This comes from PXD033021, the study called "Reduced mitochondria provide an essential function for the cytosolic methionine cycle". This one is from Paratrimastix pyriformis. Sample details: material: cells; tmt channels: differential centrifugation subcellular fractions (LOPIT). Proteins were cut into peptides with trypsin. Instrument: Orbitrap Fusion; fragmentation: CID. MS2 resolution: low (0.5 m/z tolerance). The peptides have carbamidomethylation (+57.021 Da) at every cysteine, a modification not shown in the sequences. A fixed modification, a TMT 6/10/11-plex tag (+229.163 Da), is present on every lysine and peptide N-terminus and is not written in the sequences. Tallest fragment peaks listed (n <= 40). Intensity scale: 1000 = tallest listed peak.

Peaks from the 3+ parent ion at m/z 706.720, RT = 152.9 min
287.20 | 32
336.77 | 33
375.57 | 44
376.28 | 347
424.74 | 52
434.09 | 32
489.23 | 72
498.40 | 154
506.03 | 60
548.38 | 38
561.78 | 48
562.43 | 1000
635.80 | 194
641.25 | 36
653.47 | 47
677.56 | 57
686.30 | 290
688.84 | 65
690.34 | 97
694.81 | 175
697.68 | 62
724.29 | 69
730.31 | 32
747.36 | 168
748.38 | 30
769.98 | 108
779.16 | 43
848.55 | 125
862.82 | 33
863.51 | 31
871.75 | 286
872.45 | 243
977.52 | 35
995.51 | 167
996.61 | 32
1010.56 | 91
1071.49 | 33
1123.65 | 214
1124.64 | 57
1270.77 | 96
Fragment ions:
376.28	y1+
690.34	y3+
747.36	y4+
848.55	y5+
424.74	y5++
995.51	y6+
498.40	y6++
653.47	b3+
1010.56	b7+
1123.65	b8+
1270.77	b9+
635.80	b9++
686.30	b10++
779.16	b12++
871.75	b13++
730.31	y4-NH3+
977.52	y6-H2O+
688.84	y10-H2O++
677.56	b10-H2O++
769.98	b12-H2O++
562.43	y2+ or b8++
748.38	y4+ iso1
996.61	y6+ iso1
1124.64	b8+ iso1
First choice: LYFAN(deam)GNIFTGQWK (medium, 75%) or LYFANGN(deam)IFTGQWK (very low, 25%)
Too few site-determining ions to place the modification firmly.
From protein: Phosphatidylinositol-4-phosphate 5-kinase (PAPYR_9954, A0ABQ8U762)
Location: 327-340
Measured neutral mass: 2117.138 Da